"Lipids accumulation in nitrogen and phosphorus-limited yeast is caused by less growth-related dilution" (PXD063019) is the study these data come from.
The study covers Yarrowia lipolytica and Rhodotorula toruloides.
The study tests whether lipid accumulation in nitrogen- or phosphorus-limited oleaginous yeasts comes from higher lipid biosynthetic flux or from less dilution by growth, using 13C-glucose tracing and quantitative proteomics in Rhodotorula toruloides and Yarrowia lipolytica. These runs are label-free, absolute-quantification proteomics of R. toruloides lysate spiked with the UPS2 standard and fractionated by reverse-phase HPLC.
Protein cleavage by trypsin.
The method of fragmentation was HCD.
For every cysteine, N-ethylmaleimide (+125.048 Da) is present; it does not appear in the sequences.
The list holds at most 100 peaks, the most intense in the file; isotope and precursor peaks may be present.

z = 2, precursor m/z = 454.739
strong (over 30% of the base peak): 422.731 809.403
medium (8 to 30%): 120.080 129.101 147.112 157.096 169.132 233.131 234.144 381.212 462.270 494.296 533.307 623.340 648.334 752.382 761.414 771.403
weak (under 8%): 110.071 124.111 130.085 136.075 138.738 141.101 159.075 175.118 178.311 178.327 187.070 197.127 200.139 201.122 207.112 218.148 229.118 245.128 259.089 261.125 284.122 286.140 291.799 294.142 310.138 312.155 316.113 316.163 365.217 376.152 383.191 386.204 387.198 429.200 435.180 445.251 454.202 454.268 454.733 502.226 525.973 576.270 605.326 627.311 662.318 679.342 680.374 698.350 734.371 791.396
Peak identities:
y1 +K 147.112
y2 +S 234.144
y3 +F 381.212
y4 +L 494.296
y5 +E 623.340
y6 +E 752.382
y7 +G 809.403
b2 +VG 157.096
b3 +E 286.140
y1-NH3 130.085
y5-H2O 605.326
y6-H2O 734.371
y7-H2O 791.396
a2 129.101
int. GE-CO 159.075
int. GE 187.070
int. GEE 316.113
int. GEEL 429.200
immonium F 120.080
Match: VGEELFSK (almost certain)
Mods: none
Formula: C41H65N9O14
Cleavages seen: 7 of 7
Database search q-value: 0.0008
Protein match: Putative cytoplasm protein (FGENESH: predicted gene_5.238, A0A0K3CE33)
Measured neutral mass: 907.463 Da
Residues whose order the peaks leave open: none